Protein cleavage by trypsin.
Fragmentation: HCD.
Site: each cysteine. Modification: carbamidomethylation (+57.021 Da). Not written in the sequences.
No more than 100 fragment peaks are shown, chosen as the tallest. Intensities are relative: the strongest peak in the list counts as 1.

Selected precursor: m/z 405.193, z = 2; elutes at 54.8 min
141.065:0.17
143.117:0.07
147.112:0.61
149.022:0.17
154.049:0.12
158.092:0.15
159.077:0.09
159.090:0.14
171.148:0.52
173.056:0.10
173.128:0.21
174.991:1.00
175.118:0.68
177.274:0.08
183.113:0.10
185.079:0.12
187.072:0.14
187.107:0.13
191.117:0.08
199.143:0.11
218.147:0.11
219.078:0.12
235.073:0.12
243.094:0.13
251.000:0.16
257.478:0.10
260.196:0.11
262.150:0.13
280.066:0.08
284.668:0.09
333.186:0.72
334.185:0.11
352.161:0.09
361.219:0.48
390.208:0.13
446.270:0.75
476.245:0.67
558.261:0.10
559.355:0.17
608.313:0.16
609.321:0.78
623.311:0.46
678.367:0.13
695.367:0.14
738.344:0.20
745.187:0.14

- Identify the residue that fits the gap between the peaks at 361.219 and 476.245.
  The gap comes to 115.026. The residue that fits is aspartate (D), residue mass 115.027.

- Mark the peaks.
  175.12 -> y1 | 262.15 -> y2 | 361.22 -> y3 | 476.25 -> y4 | 623.31 -> y5 | 738.34 -> y6 | 187.07 -> b2 | 158.09 -> y1-NH3 | 159.08 -> a2

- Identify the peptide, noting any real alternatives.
  ADFDVSR
Certainty: 99%